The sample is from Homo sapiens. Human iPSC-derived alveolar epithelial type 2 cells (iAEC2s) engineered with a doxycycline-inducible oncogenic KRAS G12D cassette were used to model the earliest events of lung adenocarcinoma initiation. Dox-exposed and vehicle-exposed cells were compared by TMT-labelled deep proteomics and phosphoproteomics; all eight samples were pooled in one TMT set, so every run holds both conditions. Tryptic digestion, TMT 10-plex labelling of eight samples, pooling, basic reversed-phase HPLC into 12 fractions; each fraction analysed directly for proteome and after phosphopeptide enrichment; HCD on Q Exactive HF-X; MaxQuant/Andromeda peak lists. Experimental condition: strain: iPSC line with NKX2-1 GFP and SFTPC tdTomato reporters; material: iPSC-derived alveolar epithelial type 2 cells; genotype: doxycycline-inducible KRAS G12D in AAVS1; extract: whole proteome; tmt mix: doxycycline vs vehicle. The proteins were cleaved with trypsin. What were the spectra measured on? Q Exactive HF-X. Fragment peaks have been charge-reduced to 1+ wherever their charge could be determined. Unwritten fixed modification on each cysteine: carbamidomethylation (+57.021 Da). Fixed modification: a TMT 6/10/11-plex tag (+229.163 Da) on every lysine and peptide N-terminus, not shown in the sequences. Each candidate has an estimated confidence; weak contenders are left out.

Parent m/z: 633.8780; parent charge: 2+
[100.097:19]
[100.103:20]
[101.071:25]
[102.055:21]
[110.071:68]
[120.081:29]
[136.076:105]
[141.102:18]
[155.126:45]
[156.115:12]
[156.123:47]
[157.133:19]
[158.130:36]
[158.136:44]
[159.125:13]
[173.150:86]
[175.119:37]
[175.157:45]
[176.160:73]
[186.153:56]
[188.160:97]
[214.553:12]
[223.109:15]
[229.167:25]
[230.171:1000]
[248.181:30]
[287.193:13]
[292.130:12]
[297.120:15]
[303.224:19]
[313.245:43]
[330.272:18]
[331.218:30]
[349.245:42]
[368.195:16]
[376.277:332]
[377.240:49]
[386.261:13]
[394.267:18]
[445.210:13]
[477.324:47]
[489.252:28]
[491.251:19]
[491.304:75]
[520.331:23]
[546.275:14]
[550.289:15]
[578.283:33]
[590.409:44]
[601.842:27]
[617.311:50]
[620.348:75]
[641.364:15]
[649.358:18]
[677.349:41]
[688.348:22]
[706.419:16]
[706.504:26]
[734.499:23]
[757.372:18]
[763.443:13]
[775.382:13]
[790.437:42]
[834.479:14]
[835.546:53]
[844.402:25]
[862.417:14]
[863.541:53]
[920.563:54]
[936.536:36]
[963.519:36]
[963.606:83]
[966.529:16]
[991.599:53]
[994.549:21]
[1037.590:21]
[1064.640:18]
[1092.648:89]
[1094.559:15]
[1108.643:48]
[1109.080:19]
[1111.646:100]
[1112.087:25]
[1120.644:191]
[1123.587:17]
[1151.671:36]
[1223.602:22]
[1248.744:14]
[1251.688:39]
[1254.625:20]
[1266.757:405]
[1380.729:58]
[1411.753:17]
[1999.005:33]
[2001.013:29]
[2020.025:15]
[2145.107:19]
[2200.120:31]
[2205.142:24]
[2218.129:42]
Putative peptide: TCSVLTK (90%)
Modifications: only the fixed ones
Chemical formula: C49[13C]8H101N11[15N]2O16S
Precursor error: -0.4 ppm
Share of listed intensity explained: 41%
Backbone bonds with an ion: 6 of 6
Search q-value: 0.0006
Protein: Zinc finger protein 195 (ZNF195, O14628)
Location: 311-317
Organism: Homo sapiens
Residues whose order the peaks leave open: none
Ions assigned:
230.171 cleaved tag
303.224 a1
331.218 b1
376.277 y1
477.324 y2
491.251 b2
550.289 a3
578.283 b3
590.409 y3
649.358 a4
677.349 b4
790.437 b5
936.536 y6
1266.757 parent